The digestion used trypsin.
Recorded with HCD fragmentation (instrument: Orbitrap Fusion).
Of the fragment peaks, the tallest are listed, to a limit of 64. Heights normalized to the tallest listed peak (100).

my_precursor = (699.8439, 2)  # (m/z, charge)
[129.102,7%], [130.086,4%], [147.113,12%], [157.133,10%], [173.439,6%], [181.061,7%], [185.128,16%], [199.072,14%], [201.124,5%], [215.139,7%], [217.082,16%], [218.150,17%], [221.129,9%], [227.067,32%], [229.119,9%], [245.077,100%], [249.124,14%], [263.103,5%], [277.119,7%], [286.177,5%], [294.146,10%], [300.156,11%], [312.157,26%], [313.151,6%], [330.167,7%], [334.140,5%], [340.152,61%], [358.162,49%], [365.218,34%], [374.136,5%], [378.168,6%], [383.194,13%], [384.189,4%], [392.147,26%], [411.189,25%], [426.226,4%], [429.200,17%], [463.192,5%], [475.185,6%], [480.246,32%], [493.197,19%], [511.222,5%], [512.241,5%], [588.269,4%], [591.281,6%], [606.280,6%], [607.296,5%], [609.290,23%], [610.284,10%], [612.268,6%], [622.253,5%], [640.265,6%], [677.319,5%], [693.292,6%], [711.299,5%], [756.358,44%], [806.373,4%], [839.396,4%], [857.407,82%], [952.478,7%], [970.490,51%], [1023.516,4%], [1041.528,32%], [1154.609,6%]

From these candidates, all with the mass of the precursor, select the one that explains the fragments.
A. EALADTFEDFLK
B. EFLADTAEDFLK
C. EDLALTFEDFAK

C
Match counts for b and y ions: 1 for A, 3 for B and 13 for C.

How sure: 0.99
Fragment ions:
* 129.102 = y1-H2O
* 130.086 = y1-NH3
* 147.113 = y1
* 157.133 = LA-CO internal
* 185.128 = LA internal
* 201.124 = y2-NH3
* 215.139 = LT internal
* 217.082 = a2
* 218.150 = y2
* 221.129 = TF-CO internal
* 227.067 = b2-H2O
* 229.119 = DL internal
* 245.077 = b2
* 249.124 = TF internal
* 263.103 = DF internal
* 277.119 = FE internal
* 286.177 = ALT internal
* 300.156 = DLA internal
* 330.167 = a3
* 334.140 = DFA internal
* 340.152 = b3-H2O
* 358.162 = b3
* 365.218 = y3
* 374.136 = FED-H2O internal
* 378.168 = TFE internal
* 392.147 = FED internal
* 411.189 = b4-H2O
* 429.200 = b4
* 480.246 = y4
* 493.197 = TFED internal
* 591.281 = y5-H2O
* 609.290 = y5
* 756.358 = y6
* 839.396 = y7-H2O
* 857.407 = y7
* 952.478 = y8-H2O
* 970.490 = y8
* 1023.516 = y9-H2O
* 1041.528 = y9
* 1154.609 = y10